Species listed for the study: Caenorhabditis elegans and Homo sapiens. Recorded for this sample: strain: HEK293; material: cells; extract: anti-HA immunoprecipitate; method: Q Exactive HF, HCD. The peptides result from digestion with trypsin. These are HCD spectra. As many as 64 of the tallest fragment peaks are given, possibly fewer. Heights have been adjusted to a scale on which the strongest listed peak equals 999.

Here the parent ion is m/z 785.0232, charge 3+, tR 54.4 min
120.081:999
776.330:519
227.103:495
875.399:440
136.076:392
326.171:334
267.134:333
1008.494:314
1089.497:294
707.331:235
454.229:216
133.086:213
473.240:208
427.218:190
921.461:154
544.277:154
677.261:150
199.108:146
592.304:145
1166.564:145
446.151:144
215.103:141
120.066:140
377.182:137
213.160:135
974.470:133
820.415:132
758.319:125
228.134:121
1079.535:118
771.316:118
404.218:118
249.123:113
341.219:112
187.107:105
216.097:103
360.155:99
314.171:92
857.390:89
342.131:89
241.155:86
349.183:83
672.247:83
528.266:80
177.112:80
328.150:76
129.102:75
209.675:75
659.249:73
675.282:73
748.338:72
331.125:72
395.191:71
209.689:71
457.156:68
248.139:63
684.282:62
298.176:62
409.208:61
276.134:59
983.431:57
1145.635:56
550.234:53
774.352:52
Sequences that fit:
* TPEVTC[Methylthio]VVVDVSQDDPEVQFT | confident
Chemical formula: C100H157N23O38S2; Monoisotopic mass: 2352.0501 Da; Precursor mass error: -1.0 ppm; Bond coverage: 12 of 20; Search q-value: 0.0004; Precursor neutral mass: 2352.048 Da; Residues the ladder does not order: T1-P2, V11-V18
Assignments: 120.066 = y1, 267.134 = y2, 395.191 = y3, 199.108 = b2, 328.150 = b3, 427.218 = b4, 528.266 = b5, 677.261 = b6, 776.330 = b7, 875.399 = b8, 974.470 = b9, 1089.497 = b10, 249.123 = y2-H2O, 377.182 = y3-H2O, 409.208 = b4-H2O, 659.249 = b6-H2O, 758.319 = b7-H2O, 857.390 = b8-H2O, 748.338 = a7, 187.107 = internal VS, 215.103 = internal VD, 216.097 = internal SQ, 227.103 = internal PE, 228.134 = internal VQ, 248.139 = internal QF-CO, 276.134 = internal QF, 314.171 = internal VVD, 326.171 = internal PEV, 331.125 = internal SQD, 342.131 = internal DPE, 446.151 = internal SQDD, 454.229 = internal PEVQ, 457.156 = internal DDPE, 675.282 = internal PEVTC[Methylthio]V, 120.081 = immonium F